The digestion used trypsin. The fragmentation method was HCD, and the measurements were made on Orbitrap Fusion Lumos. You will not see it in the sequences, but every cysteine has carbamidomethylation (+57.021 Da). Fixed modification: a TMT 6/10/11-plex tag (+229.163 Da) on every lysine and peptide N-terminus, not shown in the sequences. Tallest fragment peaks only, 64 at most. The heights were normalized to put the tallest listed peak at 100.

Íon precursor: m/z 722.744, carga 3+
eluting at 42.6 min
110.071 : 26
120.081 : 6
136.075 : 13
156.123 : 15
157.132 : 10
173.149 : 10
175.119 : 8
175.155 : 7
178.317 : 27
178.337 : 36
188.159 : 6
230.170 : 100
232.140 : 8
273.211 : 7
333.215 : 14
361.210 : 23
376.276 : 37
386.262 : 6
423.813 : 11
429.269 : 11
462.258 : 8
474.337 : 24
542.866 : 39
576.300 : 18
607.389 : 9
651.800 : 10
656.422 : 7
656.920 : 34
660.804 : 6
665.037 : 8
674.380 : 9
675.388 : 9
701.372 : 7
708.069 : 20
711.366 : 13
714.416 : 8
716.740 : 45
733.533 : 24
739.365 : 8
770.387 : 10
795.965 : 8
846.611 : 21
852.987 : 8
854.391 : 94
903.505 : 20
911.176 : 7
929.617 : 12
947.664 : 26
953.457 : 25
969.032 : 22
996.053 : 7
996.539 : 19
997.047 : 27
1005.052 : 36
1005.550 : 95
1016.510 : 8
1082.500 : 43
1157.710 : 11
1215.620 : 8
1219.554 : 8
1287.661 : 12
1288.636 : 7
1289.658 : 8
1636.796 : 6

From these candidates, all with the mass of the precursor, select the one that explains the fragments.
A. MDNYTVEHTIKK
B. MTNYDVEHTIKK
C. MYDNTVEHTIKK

It is B, MTNYDVEHTIKK.

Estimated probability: 0.99
Ion assignments: {"376.276": "y1 +K", "733.533": "y2 +K", "846.611": "y3 +I", "423.813": "y3^2", "947.664": "y4 +T", "474.337": "y4^2", "542.866": "y5^2 +H", "607.389": "y6^2 +E", "656.920": "y7^2 +V", "795.965": "y9^2 +YD", "852.987": "y10^2 +N", "903.505": "y11^2 +T", "361.210": "b1 +M", "462.258": "b2 +T", "576.300": "b3 +N", "739.365": "b4 +Y", "854.391": "b5 +D", "953.457": "b6 +V", "1082.500": "b7 +E", "1219.554": "b8 +H", "660.804": "b9^2 +T", "651.800": "b9-H2O^2", "333.215": "a1", "711.366": "a4", "716.740": "p-H2O^3", "110.071": "Imm-H", "136.075": "Imm-Y", "230.170": "whole tag"}